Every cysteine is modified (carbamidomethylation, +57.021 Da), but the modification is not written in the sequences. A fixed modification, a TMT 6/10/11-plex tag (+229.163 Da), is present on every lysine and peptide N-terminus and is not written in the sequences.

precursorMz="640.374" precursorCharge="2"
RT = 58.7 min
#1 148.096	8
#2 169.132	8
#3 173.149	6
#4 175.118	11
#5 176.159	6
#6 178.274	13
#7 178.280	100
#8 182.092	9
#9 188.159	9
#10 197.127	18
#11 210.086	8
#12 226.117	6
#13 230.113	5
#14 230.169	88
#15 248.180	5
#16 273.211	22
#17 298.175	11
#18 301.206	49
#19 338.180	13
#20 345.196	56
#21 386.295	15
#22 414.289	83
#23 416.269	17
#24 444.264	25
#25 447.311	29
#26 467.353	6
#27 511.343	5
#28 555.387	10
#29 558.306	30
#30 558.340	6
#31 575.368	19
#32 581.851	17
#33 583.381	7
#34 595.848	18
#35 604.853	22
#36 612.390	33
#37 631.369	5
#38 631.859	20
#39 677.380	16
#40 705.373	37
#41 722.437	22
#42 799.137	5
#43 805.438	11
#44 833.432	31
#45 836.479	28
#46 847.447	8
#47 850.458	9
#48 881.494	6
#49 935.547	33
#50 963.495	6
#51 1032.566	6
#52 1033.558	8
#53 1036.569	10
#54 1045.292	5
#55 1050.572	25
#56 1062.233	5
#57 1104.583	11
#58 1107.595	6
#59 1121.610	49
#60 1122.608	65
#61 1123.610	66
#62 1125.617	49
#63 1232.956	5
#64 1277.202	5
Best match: N[Deamidated]VNFQAK
Est. probability: 0.45
Not ruled out: N[Deamidated]NVFQAK, 0.30
These differ by one swap of neighbours.
Measured neutral mass: 1278.733 Da
Matched peaks, assuming the first: tag ion 230.169, b1 345.196, b4 705.373, y6 935.547, b5 833.432, b3 558.306, y2 447.311, y5 836.479, b2 444.264, y4 722.437, precursor-NH3^2 631.859, y3 575.368, a2 416.269, a4 677.380, a5 805.438, y3-NH3 558.340, precursor-H2O^2 631.369

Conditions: Species listed for the study: Canis lupus familiaris and Angiostrongylus vasorum. Sample details: material: serum; health: healthy; tmt channels: Angiostrongylus vasorum ESP-treated and PBS control, 5 dogs each; extract: post-polymer N-terminal peptides (TAILS). Proteolysis: trypsin. How were the spectra acquired? On Orbitrap Fusion Lumos, using HCD.